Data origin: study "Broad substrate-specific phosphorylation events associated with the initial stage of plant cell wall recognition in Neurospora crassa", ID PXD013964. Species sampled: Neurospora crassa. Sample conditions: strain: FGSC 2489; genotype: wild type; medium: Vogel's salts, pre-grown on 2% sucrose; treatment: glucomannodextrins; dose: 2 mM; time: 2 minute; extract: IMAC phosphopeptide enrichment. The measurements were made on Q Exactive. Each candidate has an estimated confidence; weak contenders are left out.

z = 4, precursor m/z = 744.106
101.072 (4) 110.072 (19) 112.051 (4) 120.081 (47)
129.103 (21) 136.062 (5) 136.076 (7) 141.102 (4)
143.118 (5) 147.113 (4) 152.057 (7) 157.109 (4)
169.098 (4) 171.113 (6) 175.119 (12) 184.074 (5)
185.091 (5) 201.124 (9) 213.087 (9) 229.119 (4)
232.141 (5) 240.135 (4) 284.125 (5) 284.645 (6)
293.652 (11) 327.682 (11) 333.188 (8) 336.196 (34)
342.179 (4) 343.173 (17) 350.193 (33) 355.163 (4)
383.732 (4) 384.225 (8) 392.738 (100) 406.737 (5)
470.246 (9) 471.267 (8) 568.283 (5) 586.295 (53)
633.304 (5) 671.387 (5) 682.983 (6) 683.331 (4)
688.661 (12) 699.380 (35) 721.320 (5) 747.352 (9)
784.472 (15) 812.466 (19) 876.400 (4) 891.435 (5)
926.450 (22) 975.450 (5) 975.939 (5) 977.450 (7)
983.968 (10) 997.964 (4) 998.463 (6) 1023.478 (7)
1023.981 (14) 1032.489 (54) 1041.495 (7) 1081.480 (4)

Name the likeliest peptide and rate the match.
{"RADKDIIPDAAIRHS[Phospho]QETENYHTGR": "probable", "RADKDIIPDAAIRHSQET[Phospho]ENYHTGR": "outside chance"}
The doubt is over which residue is modified.

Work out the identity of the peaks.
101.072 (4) [Q immonium] 110.072 (19) [H immonium] 112.051 (4) [unknown] 120.081 (47) [unknown]
129.103 (21) [unknown] 136.062 (5) [unknown] 136.076 (7) [Y immonium] 141.102 (4) [unknown]
143.118 (5) [unknown] 147.113 (4) [unknown] 152.057 (7) [unknown] 157.109 (4) [y1-H2O]
169.098 (4) [unknown] 171.113 (6) [unknown] 175.119 (12) [y1] 184.074 (5) [unknown]
185.091 (5) [int PD-CO] 201.124 (9) [int DI-CO] 213.087 (9) [int PD] 229.119 (4) [int DI]
232.141 (5) [y2] 240.135 (4) [unknown] 284.125 (5) [int PDA] 284.645 (6) [b5-H2O^2+]
293.652 (11) [b5^2+] 327.682 (11) [unknown] 333.188 (8) [y3] 336.196 (34) [unknown]
342.179 (4) [unknown] 343.173 (17) [b3] 350.193 (33) [b6^2+] 355.163 (4) [int PDAA]
383.732 (4) [unknown] 384.225 (8) [unknown] 392.738 (100) [unknown] 406.737 (5) [b7^2+]
470.246 (9) [y4] 471.267 (8) [b4] 568.283 (5) [b5-H2O] 586.295 (53) [b5]
633.304 (5) [y5] 671.387 (5) [a6] 682.983 (6) [unknown] 683.331 (4) [unknown]
688.661 (12) [unknown] 699.380 (35) [b6] 721.320 (5) [y18^3+] 747.352 (9) [y6]
784.472 (15) [a7] 812.466 (19) [b7] 876.400 (4) [y7] 891.435 (5) [unknown]
926.450 (22) [y16-H3PO4^2+] 975.450 (5) [y16^2+] 975.939 (5) [y16^2+ isotope] 977.450 (7) [y8]
983.968 (10) [y17-H3PO4^2+] 997.964 (4) [unknown] 998.463 (6) [unknown] 1023.478 (7) [unknown]
1023.981 (14) [unknown] 1032.489 (54) [y18-H3PO4^2+] 1041.495 (7) [unknown] 1081.480 (4) [y18^2+]

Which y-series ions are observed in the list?
y1, y2, y3, y4, y5, y6, y7, y8, y16 and y18.

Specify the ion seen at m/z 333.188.
m/z 333.188 corresponds to y3, i.e. the last 3 residues (TGR), charge 1+.

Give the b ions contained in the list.
b3, b4, b5, b6 and b7.